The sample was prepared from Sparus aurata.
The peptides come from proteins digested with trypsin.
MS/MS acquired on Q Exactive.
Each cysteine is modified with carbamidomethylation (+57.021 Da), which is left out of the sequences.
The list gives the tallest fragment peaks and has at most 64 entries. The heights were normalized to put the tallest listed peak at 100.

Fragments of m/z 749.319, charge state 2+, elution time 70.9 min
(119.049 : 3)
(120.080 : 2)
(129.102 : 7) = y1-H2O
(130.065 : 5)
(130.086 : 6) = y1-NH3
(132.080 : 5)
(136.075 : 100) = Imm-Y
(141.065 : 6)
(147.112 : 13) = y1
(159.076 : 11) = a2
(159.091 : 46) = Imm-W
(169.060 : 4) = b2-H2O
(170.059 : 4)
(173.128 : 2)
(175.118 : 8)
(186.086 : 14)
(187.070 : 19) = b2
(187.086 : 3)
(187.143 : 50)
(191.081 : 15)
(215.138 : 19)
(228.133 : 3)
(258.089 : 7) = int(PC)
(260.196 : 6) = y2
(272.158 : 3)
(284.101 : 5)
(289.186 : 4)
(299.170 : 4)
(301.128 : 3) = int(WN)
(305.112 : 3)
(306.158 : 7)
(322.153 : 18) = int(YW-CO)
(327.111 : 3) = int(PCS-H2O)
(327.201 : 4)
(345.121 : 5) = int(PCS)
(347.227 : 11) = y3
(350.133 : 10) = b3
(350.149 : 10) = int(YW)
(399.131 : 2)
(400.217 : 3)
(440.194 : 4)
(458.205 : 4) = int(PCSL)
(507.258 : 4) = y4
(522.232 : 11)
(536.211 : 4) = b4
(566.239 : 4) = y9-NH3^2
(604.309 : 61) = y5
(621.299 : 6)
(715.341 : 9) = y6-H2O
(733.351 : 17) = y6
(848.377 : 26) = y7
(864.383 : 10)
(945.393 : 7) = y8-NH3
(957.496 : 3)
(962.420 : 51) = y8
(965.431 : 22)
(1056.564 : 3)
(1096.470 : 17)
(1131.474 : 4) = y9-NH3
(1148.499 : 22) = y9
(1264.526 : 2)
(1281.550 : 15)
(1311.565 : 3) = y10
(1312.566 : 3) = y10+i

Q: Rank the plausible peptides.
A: GEYWNDEPCSLK (confidence 0.99)